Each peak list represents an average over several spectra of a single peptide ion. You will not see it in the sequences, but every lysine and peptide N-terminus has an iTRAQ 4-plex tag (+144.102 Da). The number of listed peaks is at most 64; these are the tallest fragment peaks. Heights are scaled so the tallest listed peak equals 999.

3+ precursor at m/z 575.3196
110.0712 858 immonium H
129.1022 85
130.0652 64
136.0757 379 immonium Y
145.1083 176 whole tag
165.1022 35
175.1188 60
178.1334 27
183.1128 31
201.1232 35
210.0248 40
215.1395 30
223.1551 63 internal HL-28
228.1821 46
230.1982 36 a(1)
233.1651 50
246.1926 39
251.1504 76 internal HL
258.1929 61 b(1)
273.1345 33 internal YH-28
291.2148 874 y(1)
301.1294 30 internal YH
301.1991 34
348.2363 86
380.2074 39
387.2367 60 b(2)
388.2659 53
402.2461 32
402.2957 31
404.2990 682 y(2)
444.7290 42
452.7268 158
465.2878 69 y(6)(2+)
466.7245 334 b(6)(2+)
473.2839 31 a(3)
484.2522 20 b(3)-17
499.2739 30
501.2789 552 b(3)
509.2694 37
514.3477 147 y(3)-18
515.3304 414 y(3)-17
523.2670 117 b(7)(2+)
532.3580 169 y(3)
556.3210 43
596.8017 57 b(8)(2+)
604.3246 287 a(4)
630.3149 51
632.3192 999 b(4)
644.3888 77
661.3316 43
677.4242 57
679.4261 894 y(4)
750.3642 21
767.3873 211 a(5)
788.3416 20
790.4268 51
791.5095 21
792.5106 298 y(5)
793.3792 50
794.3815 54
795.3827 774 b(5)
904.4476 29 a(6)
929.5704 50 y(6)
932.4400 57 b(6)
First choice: LENMYHLFQLK, firm, 99%
Modified residues: only the fixed ones
Molecular formula: C75[13C]6H126N18[15N]2O19S
Share of listed intensity explained: 85%
Bonds covered: 10 of 10
Residues the ladder does not order: none

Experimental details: This one is from Plasmodium falciparum. Fragment ions were generated by HCD.